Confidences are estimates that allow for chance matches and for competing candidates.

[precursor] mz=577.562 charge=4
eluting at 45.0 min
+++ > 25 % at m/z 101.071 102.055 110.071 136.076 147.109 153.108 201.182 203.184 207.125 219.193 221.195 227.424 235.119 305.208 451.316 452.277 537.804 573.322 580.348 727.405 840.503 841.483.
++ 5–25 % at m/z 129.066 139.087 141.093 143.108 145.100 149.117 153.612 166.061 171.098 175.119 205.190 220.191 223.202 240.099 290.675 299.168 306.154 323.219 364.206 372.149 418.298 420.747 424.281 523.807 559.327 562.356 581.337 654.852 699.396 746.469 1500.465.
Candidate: (itraq8)-FQFLPHAYYQQEK(itraq8)
Confidence: almost certain, 99%
Other possibilities: n/a
Modified residues: an iTRAQ 8-plex tag on the N-terminus and an iTRAQ 8-plex tag on K13
Chemical formula: C96[13C]14H159N25[15N]2O27
Monoisotopic mass: 2306.2309 Da
Intensity explained: 47%
Bonds covered: 6 of 12
Residues the ladder does not order: Q2-F3, L4-H6, Y9-E12
Peak annotations: y1 at 451.316, b1 at 452.277, b3 at 727.405, b6(2+) at 537.804, b7(2+) at 573.322, b8(2+) at 654.852, a1 at 424.281, PH-28 internal at 207.125, PH internal at 235.119, PHA internal at 306.154, Q immonium at 101.071, E immonium at 102.055, H immonium at 110.071, Y immonium at 136.076

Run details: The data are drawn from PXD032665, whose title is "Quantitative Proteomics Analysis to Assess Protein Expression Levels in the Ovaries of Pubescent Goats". Taxon: Capra hircus. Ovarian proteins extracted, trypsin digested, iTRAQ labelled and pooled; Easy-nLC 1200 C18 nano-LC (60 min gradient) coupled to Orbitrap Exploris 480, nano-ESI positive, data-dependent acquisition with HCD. Sample conditions: strain: Anhui white goat; material: ovary; itraq mix: prepubertal and pubertal ovaries. Cleaved with trypsin.